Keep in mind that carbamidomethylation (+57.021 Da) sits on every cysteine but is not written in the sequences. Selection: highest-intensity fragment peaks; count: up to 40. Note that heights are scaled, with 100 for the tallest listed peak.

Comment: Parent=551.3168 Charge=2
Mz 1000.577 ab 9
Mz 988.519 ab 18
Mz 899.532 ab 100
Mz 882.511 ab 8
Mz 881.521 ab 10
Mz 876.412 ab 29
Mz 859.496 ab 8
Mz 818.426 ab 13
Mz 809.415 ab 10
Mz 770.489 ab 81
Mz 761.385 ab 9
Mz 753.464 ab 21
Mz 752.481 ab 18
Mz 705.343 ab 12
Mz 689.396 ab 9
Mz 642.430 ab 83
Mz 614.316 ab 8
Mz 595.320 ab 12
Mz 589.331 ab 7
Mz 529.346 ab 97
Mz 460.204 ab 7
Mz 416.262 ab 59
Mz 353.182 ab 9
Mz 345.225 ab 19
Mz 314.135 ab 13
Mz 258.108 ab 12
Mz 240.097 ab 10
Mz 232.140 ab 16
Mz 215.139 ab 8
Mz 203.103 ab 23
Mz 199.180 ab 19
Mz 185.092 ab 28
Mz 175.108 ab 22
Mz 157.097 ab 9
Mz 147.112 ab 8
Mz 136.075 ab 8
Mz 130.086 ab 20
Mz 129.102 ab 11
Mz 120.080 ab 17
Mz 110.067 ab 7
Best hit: TTEQLLALGR (very high, 99%)
Chemical formula: C47H84N14O16 | Error: +0.1 ppm | Matched intensity: 69% | Bond coverage: 8 of 9 | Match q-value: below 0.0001 | Neutral mass: 1100.619 Da
Fragment assignments:
- 175.108: a2
- 185.092: b2-H2O
- 203.103: b2
- 232.140: y2
- 240.097: internal-EQ-H2O
- 258.108: internal-EQ
- 314.135: b3-H2O
- 345.225: y3
- 416.262: y4
- 460.204: b4
- 529.346: y5
- 642.430: y6
- 753.464: y7-NH3
- 770.489: y7
- 881.521: y8-H2O
- 882.511: y8-NH3
- 899.532: y8
- 1000.577: y9

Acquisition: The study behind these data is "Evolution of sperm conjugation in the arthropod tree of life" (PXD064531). Recorded for this sample: organism: Cuerna striata; material: spermatostyles (pooled from several males); extract: SDS-PAGE gel slice, in-gel tryptic digest; fraction: gel slice 2. The peptides come from proteins digested with trypsin. The experiment used Orbitrap Fusion Lumos as its mass spectrometer.